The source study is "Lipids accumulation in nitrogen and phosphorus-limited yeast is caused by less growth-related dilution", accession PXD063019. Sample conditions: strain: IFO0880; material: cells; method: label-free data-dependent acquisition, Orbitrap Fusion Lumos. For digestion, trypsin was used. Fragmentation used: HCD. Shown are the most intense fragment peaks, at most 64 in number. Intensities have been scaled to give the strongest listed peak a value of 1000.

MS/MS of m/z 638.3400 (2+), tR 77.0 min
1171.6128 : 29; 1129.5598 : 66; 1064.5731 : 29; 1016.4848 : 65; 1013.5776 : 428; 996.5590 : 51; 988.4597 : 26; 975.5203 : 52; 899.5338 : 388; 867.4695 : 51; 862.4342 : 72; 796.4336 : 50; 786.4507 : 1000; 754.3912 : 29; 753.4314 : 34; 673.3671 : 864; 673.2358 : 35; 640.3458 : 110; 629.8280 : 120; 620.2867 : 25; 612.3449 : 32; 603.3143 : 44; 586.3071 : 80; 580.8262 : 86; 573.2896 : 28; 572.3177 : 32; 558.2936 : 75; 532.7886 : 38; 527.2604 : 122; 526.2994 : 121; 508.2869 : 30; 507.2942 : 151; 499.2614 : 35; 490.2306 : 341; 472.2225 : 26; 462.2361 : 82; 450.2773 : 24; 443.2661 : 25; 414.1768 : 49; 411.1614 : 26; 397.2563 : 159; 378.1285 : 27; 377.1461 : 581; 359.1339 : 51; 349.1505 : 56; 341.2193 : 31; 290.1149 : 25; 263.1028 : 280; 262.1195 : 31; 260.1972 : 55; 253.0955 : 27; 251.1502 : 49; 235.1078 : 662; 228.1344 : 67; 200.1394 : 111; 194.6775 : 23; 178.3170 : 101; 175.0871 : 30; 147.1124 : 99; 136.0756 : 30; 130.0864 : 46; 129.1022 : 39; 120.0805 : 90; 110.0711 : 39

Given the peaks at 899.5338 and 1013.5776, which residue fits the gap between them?
A residue mass of 114.0429, that of asparagine (N), matches the observed gap of 114.0438.

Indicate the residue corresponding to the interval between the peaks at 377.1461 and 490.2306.
Between the peaks lies a gap of 113.0845, matching leucine or isoleucine (L/I), for which the residue mass is 113.0841.

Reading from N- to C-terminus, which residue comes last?
K, that is, lysine.

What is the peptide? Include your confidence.
1) DFNLIFEHIK	0.99

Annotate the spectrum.
147.1124 -> y1 | 260.1972 -> y2 | 397.2563 -> y3 | 526.2994 -> y4 | 673.3671 -> y5 | 786.4507 -> y6 | 899.5338 -> y7 | 1013.5776 -> y8 | 507.2942 -> y8++ | 580.8262 -> y9++ | 263.1028 -> b2 | 377.1461 -> b3 | 490.2306 -> b4 | 603.3143 -> b5 | 1016.4848 -> b8 | 1129.5598 -> b9 | 129.1022 -> y1-H2O | 130.0864 -> y1-NH3 | 508.2869 -> y4-H2O | 996.5590 -> y8-NH3 | 572.3177 -> y9-NH3++ | 359.1339 -> b3-H2O | 472.2225 -> b4-H2O | 235.1078 -> a2 | 349.1505 -> a3 | 462.2361 -> a4 | 629.8280 -> parent-NH3++ | 200.1394 -> int. NL-CO | 228.1344 -> int. NL | 251.1502 -> int. HI | 262.1195 -> int. FN | 341.2193 -> int. NLI | 414.1768 -> int. FEH | 527.2604 -> int. IFEH | 110.0711 -> immonium H | 120.0805 -> immonium F

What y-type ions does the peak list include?
y1, y2, y3, y4, y5, y6, y7, y8 and y9.